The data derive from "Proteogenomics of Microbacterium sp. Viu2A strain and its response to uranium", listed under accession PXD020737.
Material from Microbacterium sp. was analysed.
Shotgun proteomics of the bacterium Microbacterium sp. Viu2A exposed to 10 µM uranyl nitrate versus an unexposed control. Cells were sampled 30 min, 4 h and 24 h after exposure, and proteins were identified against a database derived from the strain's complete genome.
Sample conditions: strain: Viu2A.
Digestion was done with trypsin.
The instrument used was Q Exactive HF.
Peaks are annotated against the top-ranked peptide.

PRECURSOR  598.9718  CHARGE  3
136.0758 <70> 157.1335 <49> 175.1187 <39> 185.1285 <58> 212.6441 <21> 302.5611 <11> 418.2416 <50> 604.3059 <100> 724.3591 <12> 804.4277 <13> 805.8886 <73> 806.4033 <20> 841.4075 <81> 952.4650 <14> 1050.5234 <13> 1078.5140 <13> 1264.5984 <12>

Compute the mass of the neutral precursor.
The neutral mass is 1793.894 Da, from (m/z − 1.00728) × 3.

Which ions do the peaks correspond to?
{"136.0758": "imm Y", "157.1335": "a2", "175.1187": "y1", "185.1285": "b2", "418.2416": "y4", "604.3059": "y6", "724.3591": "y13++", "804.4277": "y8", "805.8886": "y14++", "841.4075": "y15++", "1050.5234": "a9", "1078.5140": "b9"}

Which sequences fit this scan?
  IAYQTREESLGEAATR - 99%

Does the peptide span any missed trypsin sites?
1 missed: after R6.

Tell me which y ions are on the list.
y1, y4, y6, y8, y13, y14 and y15.

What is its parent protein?
Protein translocase subunit SecA (secA, A0AAJ5V9M0, Microbacterium maritypicum), residues 745 to 760.